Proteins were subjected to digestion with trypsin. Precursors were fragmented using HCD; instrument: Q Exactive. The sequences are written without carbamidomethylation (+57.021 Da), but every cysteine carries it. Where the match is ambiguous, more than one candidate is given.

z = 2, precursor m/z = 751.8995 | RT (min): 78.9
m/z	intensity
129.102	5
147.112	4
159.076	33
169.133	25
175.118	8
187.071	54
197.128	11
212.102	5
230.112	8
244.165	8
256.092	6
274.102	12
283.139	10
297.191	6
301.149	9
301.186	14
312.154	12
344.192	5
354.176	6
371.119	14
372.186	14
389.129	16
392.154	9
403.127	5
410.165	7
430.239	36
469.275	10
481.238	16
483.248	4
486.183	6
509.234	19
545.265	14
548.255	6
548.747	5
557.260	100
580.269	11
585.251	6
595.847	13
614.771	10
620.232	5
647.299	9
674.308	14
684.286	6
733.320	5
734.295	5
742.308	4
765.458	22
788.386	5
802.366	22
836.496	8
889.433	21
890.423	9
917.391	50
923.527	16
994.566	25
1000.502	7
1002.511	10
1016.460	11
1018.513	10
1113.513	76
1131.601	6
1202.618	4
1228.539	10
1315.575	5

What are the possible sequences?
(-17.03)-QGGSPVASAPAKPAPGK (prob. 99%)

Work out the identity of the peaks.
147.112 y1 +K, 301.186 y3 +PG, 469.275 y5 +PA, 765.458 y8 +PAK, 836.496 y9 +A, 923.527 y10 +S, 994.566 y11 +A, 595.847 y13++ +PV, 410.165 b5, 509.234 b6 +V, 580.269 b7 +A, 1202.618 b14, 129.102 y1-H2O, 392.154 b5-H2O, 481.238 a6

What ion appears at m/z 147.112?
mz=147.112; ion=y1; description=the last residue (K), charge 1+